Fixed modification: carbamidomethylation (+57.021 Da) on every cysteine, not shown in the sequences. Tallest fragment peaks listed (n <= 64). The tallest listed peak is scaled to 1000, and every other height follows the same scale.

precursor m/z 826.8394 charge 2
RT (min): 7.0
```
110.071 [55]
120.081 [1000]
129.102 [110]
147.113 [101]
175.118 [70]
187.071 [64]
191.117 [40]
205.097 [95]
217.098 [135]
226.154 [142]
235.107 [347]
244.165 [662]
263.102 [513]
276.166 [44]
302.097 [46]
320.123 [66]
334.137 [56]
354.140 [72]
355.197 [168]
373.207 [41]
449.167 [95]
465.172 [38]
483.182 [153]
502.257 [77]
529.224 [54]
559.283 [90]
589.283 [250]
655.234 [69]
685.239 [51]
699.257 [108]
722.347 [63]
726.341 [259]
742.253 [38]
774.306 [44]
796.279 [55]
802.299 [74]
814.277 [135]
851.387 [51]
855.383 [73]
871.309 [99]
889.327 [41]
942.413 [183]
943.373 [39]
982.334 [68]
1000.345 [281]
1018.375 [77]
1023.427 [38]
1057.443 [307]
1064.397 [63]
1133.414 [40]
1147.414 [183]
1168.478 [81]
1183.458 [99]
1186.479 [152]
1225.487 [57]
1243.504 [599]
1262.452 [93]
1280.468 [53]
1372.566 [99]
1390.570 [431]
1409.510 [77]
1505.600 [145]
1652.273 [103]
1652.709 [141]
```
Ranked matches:
1. FDFGEDSEHSEEPK	0.99
Calculated mass: 1651.6638 Da; Precursor error: +0.3 ppm; Share of listed intensity explained: 74%; Precursor neutral mass: 1651.664 Da
Interpreted peaks: 120.081 -> immonium F, 244.165 -> y2, 1243.504 -> y11, 263.102 -> b2, 1390.570 -> y12, 235.107 -> a2, 1057.443 -> y9, 726.341 -> y6, 589.283 -> y5, 942.413 -> y8, 355.197 -> y3-H2O, 483.182 -> int(EHSE), 1186.479 -> y10, 1505.600 -> y13, 226.154 -> y2-H2O, 129.102 -> y1-H2O, 147.113 -> y1, 1372.566 -> y12-H2O, 205.097 -> int(FG), 449.167 -> int(DFGE), 1262.452 -> b11-H2O, 1168.478 -> y10-H2O, 1409.510 -> b12, 855.383 -> y7, 354.140 -> int(SEH), 320.123 -> int(DFG), 187.071 -> int(GE), 1064.397 -> b9, 1225.487 -> y11-H2O, 334.137 -> int(FGE), 110.071 -> immonium H, 529.224 -> y9++, 1280.468 -> b11, 302.097 -> int(GED), 373.207 -> y3, 1133.414 -> b10-H2O

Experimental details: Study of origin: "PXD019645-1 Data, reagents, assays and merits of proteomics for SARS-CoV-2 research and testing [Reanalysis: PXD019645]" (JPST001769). enzyme=trypsin. Spectrometer: Orbitrap Fusion Lumos.